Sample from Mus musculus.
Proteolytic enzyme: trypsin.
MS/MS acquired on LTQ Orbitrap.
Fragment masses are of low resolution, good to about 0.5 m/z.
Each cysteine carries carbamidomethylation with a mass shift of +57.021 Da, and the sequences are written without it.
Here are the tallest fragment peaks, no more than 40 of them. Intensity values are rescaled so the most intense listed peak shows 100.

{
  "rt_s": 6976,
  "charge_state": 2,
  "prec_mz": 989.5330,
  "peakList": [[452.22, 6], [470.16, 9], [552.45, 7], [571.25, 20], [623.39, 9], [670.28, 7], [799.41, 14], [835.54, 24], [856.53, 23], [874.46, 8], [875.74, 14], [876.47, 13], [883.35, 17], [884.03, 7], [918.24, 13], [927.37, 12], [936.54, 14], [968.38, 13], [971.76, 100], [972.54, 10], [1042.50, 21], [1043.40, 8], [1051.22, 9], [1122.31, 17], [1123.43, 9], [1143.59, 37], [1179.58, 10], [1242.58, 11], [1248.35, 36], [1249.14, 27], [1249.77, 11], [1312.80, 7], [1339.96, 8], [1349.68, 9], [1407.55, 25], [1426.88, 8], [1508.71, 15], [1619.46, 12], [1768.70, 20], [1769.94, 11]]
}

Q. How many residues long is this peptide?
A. Number of residues: 19.

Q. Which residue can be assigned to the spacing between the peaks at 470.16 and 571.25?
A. The residue mass of threonine (T) is 101.05, which matches the gap of 101.09.

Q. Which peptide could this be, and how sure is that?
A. VLPLEALVTDAGEVTEMGK[Label:13C(6)]
Conf.: 99%

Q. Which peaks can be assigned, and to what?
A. 452.22 = y4-H2O; 470.16 = y4; 552.45 = b5; 571.25 = y5; 623.39 = b6; 670.28 = y6; 799.41 = y7; 835.54 = b8; 856.53 = y8; 874.46 = y17-H2O²⁺; 883.35 = y17²⁺; 927.37 = y9; 936.54 = b9; 1042.50 = y10; 1043.40 = y10 iso1; 1143.59 = y11; 1179.58 = b12; 1242.58 = y12; 1407.55 = b14; 1426.88 = y14; 1508.71 = b15; 1768.70 = b17

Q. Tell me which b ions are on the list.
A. b5, b6, b8, b9, b12, b14, b15 and b17.

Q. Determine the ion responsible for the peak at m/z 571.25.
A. Peak at m/z 571.25, assigned y5: the last 5 residues (TEMGK), charge 1+.

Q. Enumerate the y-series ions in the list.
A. y4, y5, y6, y7, y8, y9, y10, y11, y12, y14 and y17.